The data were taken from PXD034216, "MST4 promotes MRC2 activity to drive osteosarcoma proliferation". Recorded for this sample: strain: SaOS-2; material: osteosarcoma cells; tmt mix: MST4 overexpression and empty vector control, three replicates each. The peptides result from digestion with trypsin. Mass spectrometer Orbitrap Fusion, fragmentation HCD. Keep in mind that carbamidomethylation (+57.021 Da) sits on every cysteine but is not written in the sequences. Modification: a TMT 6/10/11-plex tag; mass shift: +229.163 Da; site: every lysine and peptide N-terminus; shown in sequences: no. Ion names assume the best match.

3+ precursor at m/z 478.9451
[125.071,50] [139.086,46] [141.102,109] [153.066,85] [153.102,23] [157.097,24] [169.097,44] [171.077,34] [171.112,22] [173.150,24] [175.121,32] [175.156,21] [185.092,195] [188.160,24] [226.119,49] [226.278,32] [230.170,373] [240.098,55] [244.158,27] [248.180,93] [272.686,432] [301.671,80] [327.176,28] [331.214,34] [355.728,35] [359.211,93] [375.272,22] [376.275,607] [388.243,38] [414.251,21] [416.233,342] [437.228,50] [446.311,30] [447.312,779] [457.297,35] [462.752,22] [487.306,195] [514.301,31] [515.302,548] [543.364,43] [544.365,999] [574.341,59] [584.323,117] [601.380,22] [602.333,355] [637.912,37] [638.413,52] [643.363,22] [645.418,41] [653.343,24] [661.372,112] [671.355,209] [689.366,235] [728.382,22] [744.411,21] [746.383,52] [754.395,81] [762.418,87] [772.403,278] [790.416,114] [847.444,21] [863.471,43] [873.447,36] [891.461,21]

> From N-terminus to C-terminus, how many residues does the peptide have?
It contains 10 residues.

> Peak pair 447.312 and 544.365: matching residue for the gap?
The two peaks differ by 97.053; this matches proline (P), residue mass 97.053.

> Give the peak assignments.
376.275 [y1]; 447.312 [y2]; 544.365 [y3]; 272.686 [y3²⁺]; 645.418 [y4]; 359.211 [b1]; 416.233 [b2]; 515.302 [b3]; 602.333 [b4]; 689.366 [b5]; 790.416 [b6]; 891.461 [b7]; 584.323 [b4-H2O]; 671.355 [b5-H2O]; 772.403 [b6-H2O]; 873.447 [b7-H2O]; 331.214 [a1]; 388.243 [a2]; 487.306 [a3]; 574.341 [a4]; 661.372 [a5]; 762.418 [a6]; 863.471 [a7]; 141.102 [int. PA-CO]; 157.097 [int. GV]; 169.097 [int. PA]; 230.170 [intact tag]

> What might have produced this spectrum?
EGVSSTTPAK - 99%

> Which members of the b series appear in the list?
b1, b2, b3, b4, b5, b6 and b7.

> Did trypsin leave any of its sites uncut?
The peptide contains none.

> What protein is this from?
Splicing factor, arginine/serine-rich 19 (SCAF1, Q9H7N4), residues 843 to 852.

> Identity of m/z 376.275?
m/z 376.275 is assigned as y1, that is, the last residue (K), charge 1+.